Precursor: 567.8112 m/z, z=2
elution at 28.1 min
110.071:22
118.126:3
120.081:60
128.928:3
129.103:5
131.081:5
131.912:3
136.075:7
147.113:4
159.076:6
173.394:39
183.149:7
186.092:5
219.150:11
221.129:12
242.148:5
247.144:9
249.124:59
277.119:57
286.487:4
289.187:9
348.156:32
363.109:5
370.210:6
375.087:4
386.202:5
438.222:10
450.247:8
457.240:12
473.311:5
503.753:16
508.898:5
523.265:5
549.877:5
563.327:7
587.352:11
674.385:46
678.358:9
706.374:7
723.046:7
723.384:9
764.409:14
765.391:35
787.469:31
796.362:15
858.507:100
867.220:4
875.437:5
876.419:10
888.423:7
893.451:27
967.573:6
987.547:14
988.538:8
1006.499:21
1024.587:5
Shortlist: {"FEALSNAIAAK": 0.99}
Mods: none
Calculated mass: 1133.6081 Da
Precursor mass error: -0.2 ppm
Matched intensity: 52%
Bond coverage: 8 of 10
Organism: Ferrimicrobium acidiphilum
Neutral mass: 1133.608 Da
Order not shown by the fragments: A7-I8
Fragment annotation: 120.081 is imm F; 129.103 is y1-H2O; 147.113 is y1; 249.124 is a2; 277.119 is b2; 289.187 is y3; 348.156 is b3; 370.210 is NAIA internal; 386.202 is ALSN internal; 473.311 is y5; 587.352 is y6; 674.385 is y7; 787.469 is y8; 858.507 is y9; 987.547 is y10

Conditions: The sample derives from Ferrimicrobium acidiphilum DSM 19497. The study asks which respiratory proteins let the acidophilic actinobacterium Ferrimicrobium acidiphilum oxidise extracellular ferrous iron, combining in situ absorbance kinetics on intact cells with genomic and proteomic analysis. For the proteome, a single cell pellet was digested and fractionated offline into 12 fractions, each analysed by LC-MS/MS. enzyme=trypsin. Instrument and fragmentation method: Orbitrap Fusion, HCD.